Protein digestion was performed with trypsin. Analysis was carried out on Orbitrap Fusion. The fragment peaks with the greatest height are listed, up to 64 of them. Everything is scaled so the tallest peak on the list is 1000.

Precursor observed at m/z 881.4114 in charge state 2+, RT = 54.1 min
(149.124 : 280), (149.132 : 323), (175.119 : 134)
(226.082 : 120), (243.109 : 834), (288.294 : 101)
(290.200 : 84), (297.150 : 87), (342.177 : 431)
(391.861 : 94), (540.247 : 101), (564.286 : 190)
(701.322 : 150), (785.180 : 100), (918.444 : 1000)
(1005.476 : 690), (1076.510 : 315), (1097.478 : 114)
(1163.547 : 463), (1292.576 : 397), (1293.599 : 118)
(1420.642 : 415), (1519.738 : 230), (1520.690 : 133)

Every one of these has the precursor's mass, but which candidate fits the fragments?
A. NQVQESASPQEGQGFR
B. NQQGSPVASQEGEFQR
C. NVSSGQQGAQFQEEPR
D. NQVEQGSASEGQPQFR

Option A, NQVQESASPQEGQGFR.

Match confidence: 99%
Fragment matches: 175.12: y1, 564.29: y5, 918.44: y8, 1005.48: y9, 1076.51: y10, 1163.55: y11, 1292.58: y12, 1420.64: y13, 243.11: b2, 342.18: b3, 226.08: b2-NH3